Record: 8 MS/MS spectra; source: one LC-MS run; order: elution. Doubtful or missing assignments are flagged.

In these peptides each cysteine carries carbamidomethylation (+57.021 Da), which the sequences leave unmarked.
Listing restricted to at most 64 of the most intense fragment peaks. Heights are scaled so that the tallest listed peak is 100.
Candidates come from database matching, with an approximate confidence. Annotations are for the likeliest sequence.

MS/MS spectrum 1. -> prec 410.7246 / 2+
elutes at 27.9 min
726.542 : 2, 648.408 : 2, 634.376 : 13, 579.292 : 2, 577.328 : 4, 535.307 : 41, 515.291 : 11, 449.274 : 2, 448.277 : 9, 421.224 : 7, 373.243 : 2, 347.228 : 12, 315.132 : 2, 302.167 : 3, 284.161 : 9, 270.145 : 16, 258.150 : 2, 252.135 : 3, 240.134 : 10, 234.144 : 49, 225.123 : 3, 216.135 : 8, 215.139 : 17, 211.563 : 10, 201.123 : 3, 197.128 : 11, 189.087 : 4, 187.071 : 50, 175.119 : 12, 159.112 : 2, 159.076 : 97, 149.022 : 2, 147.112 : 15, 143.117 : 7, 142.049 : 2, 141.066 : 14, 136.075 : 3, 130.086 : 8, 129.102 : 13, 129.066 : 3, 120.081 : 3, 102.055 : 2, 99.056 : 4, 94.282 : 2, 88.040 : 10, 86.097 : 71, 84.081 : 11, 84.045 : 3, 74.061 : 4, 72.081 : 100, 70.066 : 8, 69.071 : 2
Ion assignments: y1 147.112 | y2 234.144 | y3 347.228 | y4 448.277 | y5 535.307 | y6 634.376 | b2 187.071 | y1-H2O 129.102 | y1-NH3 130.086 | y2-H2O 216.135 | a1 88.040 | a2 159.076 | int. ST 189.087 | int. TI-H2O 197.128 | int. IS 201.123 | int. TI 215.139 | imm V 72.081 | imm T 74.061 | imm K-NH3 84.081 | imm L/I 86.097
Proposed peptides:
  DAVSTISK, 0.95
Precursor mass error: +1.0 ppm
Matched intensity: 77%

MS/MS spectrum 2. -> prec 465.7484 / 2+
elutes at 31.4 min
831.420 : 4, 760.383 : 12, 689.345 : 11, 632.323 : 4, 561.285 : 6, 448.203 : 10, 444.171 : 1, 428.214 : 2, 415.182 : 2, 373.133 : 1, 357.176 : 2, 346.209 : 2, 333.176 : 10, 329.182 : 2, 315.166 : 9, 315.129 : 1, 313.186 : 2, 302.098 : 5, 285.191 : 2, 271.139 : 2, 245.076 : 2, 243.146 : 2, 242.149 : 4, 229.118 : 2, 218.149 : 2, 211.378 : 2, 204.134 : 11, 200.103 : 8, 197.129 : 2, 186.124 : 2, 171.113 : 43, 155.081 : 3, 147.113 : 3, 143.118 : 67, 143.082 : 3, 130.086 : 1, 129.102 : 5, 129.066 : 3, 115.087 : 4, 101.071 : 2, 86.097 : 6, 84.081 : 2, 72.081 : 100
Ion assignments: y1 147.113 | y2 204.134 | y3 333.176 | y4 448.203 | y5 561.285 | y6 632.323 | y7 689.345 | y8 760.383 | y9 831.420 | b2 171.113 | b3 242.149 | y1-H2O 129.102 | y1-NH3 130.086 | y2-H2O 186.124 | y3-H2O 315.166 | a2 143.118 | int. AG-CO 101.071 | int. AA-CO 115.087 | int. AG 129.066 | int. AA 143.082 | int. AAG 200.103 | int. LD 229.118 | int. DE 245.076 | int. AAGA 271.139 | int. DEG 302.098 | int. AGAL 313.186 | int. GALD 357.176 | int. LDEG 415.182 | imm V 72.081 | imm K-NH3 84.081 | imm L/I 86.097
Proposed peptides:
  VAAGALDEGK, 0.99
Precursor mass error: +0.5 ppm
Matched intensity: 94%

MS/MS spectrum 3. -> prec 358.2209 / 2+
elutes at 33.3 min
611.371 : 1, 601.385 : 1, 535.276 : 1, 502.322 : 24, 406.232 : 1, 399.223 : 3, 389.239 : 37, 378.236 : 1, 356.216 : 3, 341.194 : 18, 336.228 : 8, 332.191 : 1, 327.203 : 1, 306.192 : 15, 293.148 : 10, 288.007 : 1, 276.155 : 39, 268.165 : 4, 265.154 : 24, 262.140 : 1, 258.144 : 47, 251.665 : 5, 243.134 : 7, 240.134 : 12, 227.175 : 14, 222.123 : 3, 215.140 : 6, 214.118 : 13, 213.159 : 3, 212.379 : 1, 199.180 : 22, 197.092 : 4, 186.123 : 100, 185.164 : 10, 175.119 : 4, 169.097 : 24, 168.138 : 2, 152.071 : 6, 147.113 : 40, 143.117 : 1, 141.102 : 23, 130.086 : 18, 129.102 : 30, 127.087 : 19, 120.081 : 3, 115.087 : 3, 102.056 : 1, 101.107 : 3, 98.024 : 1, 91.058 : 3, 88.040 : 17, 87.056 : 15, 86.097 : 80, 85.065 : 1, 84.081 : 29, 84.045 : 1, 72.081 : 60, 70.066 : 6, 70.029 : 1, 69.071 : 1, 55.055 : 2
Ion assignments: y1 147.113 | y2 276.155 | y3 389.239 | y4 502.322 | y4^2 251.665 | y5 601.385 | b3 214.118 | b4 327.203 | y1-H2O 129.102 | y1-NH3 130.086 | y2-H2O 258.144 | a2 87.056 | a3 186.123 | int. VI-CO 185.164 | int. IL-CO 199.180 | int. VI 213.159 | int. LE-CO 215.140 | int. IL 227.175 | int. LE 243.134 | int. ILE 356.216 | imm V 72.081 | imm E-H2O 84.045 | imm K-NH3 84.081 | imm L/I 86.097 | imm K 101.107 | imm E 102.056
Proposed peptides:
  GGVILEK, 0.75

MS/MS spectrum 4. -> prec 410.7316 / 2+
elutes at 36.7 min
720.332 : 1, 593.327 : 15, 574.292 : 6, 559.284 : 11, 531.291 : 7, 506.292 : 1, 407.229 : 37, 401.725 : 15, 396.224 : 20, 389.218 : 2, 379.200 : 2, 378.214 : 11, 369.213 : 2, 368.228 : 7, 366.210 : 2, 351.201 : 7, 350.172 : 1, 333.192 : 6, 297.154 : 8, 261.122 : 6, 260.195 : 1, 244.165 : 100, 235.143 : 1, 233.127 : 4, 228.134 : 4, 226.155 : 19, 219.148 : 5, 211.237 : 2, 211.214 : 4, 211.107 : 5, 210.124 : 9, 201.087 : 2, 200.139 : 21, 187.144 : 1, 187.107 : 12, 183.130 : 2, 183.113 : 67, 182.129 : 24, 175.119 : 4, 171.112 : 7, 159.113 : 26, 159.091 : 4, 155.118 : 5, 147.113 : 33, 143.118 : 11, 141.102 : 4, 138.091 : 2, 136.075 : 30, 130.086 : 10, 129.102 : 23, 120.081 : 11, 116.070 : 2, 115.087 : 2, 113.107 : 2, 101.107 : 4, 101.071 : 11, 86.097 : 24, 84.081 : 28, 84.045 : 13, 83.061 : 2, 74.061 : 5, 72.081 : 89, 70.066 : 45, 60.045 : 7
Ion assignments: y1 147.113 | y2 244.165 | y3 407.229 | y4 506.292 | y5 593.327 | b2 228.134 | y1-H2O 129.102 | y1-NH3 130.086 | y2-H2O 226.155 | y3-H2O 389.218 | b2-H2O 210.124 | b2-NH3 211.107 | b3-H2O 297.154 | b4-H2O 396.224 | b5-H2O 559.284 | a1 101.071 | a2 200.139 | precursor-H2O^2 401.725 | int. VS-CO 159.113 | int. VS 187.107 | int. YP-CO 233.127 | int. YP 261.122 | int. SVY 350.172 | imm S 60.045 | imm P 70.066 | imm V 72.081 | imm Q-NH3 84.045 | imm K-NH3 84.081 | imm K 101.107 | imm Y 136.075
Proposed peptides:
  QVSVYPK, 0.90
Precursor mass error: -0.5 ppm
Matched intensity: 71%

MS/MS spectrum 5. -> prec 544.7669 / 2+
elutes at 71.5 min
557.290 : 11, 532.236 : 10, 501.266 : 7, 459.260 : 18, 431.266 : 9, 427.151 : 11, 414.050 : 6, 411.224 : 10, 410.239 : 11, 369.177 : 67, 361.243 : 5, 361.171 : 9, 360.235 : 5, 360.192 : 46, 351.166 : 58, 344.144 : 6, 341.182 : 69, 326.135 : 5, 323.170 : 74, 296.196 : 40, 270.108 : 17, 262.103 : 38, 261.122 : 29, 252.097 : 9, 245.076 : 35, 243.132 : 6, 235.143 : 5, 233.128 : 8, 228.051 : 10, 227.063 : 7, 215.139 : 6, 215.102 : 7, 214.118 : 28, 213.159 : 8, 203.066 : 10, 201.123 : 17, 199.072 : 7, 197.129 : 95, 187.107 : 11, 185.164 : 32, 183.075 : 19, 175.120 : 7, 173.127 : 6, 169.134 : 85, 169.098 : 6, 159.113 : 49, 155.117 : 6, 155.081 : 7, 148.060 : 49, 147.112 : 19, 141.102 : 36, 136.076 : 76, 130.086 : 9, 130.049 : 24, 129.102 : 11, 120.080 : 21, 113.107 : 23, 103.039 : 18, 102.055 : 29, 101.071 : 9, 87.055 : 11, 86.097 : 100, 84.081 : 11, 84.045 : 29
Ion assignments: y1 148.060 | y2 262.103 | y3 361.171 | y5 557.290 | b2 183.075 | b3 270.108 | b4 369.177 | b5 532.236 | y1-H2O 130.049 | y2-NH3 245.076 | y3-NH3 344.144 | b3-H2O 252.097 | b4-H2O 351.166 | a1 84.045 | a2 155.081 | a4 341.182 | int. PVV 296.196 | int. VYP 360.192 | int. PVVN 410.239 | int. VYPV 459.260 | imm N 87.055 | imm Q 101.071 | imm E 102.055 | imm Y 136.076
Proposed peptides:
  [Gln->pyro-Glu]-QASVYPVVNE, 0.99
Precursor mass error: +0.6 ppm
Matched intensity: 46%

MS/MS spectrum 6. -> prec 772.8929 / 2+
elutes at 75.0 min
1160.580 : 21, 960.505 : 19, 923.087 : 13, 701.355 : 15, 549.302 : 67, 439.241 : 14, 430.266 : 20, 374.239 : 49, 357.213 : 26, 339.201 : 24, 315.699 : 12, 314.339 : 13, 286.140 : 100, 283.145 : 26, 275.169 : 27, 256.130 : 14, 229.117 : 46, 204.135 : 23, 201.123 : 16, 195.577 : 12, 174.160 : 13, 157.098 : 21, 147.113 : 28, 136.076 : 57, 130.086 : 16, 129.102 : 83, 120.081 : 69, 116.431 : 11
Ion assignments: y1 147.113 | y2 204.135 | y3 275.169 | y4 374.239 | y9 960.505 | y11 1160.580 | b2 229.117 | b3 286.140 | y1-H2O 129.102 | y1-NH3 130.086 | y4-NH3 357.213 | a2 201.123 | int. GV 157.098
Proposed peptides:
  IDGVEATEENIVAGK, 0.98
Precursor mass error: -1.1 ppm
Matched intensity: 56%

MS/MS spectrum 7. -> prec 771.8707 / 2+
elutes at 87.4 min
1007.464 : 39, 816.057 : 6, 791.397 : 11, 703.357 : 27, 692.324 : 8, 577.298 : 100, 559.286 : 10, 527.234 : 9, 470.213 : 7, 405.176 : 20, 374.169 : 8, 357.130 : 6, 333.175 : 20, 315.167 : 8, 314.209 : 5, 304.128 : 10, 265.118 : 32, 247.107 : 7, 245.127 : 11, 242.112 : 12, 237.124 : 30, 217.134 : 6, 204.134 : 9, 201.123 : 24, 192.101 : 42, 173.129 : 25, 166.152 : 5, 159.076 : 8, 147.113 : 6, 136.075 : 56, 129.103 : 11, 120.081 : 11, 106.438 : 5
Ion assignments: y1 147.113 | y2 204.134 | y3 333.175 | y5 577.298 | y6 692.324 | y7 791.397 | y9 1007.464 | b2 265.118 | y1-H2O 129.103 | y3-H2O 315.167 | y5-H2O 559.286 | b2-H2O 247.107 | b3-H2O 304.128 | b4-H2O 405.176 | a2 237.124 | int. TG 159.076 | int. IS-CO 173.129 | int. IS 201.123 | int. PF-CO 217.134 | int. PF 245.127 | int. PFE 374.169 | imm F 120.081 | imm Y 136.075
Proposed peptides:
  YTGTISEVDPFEGK, 0.99
Precursor mass error: +1.2 ppm
Matched intensity: 79%

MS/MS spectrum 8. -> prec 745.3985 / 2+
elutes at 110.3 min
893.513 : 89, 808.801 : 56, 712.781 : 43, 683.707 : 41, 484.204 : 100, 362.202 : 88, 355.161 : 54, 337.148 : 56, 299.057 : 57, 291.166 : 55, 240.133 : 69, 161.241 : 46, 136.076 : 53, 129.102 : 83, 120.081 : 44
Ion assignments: y3 291.166 | y4 362.202 | y9 893.513 | b2 240.133 | b3 355.161 | b4 484.204 | y1-H2O 129.102 | b3-H2O 337.148 | imm F 120.081
Proposed peptides:
  [Gln->pyro-Glu]-QKDEIFSALLASGK, 0.45
  [Gln->pyro-Glu]-QKDEIFSALIASGK, 0.45
The sequence fits with Ile and with Leu.

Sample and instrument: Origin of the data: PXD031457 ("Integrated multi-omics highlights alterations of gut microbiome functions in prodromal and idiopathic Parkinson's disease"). Multi-omics study (metagenomics, metatranscriptomics, metabolomics and metaproteomics) of fecal microbiomes from people with Parkinson's disease, people with idiopathic REM sleep behaviour disorder (a prodrome of Parkinson's disease) and healthy controls. These runs are label-free metaproteomics of stool samples, aimed at functional differences of the gut microbiome between the groups. Conditions of this sample: organism: human gut metagenome; material: feces; clinical group: idiopathic REM sleep behaviour disorder. Proteins were proteolysed with trypsin. Spectrometer: Q Exactive HF.